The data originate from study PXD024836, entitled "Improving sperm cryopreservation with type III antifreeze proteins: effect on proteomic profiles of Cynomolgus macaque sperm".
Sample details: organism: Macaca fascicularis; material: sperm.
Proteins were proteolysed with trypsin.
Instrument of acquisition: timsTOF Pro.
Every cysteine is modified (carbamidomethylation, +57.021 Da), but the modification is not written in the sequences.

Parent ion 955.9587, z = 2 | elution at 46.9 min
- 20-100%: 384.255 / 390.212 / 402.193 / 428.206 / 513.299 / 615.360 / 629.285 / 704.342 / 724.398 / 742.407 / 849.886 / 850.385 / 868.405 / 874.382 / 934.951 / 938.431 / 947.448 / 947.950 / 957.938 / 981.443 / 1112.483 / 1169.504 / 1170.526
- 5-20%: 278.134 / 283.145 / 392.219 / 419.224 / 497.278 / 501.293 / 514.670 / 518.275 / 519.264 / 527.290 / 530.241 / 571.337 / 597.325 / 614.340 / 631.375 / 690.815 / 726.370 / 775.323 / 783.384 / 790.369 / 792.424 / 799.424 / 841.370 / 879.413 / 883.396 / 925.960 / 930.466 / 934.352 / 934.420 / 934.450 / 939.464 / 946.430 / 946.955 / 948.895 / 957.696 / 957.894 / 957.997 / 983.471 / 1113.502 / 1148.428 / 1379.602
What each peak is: 390.212 -> y3 | 518.275 -> y4 | 704.342 -> y5 | 981.443 -> y7 | 1112.483 -> y8 | 1169.504 -> y9 | 849.886 -> y13^2 | 384.255 -> b3 | 513.299 -> b4 | 614.340 -> b5 | 742.407 -> b6 | 799.424 -> b7 | 930.466 -> b8 | 850.385 -> y6-NH3 | 690.815 -> y11-H2O^2 | 841.370 -> y13-NH3^2 | 597.325 -> b5-NH3 | 724.398 -> b6-H2O | 874.382 -> b14-NH3^2 | 946.955 -> parent-H2O^2 | 947.448 -> parent-NH3^2 | 402.193 -> int. K(carb)ET
Sequence: IVK(carb)ETQGMNYWQGWK
Confidence in the match: 0.90
Lower-ranked matches: none
Elemental formula: C87H127N23O24S
Calculated monoisotopic mass: 1909.9145 Da
Precursor mass error: -6.1 ppm
Backbone bonds with an ion: 10 of 14
Observed mass: 1909.903 Da
Stretches of unproven order: I1-V2, N9-Y10, G13-K15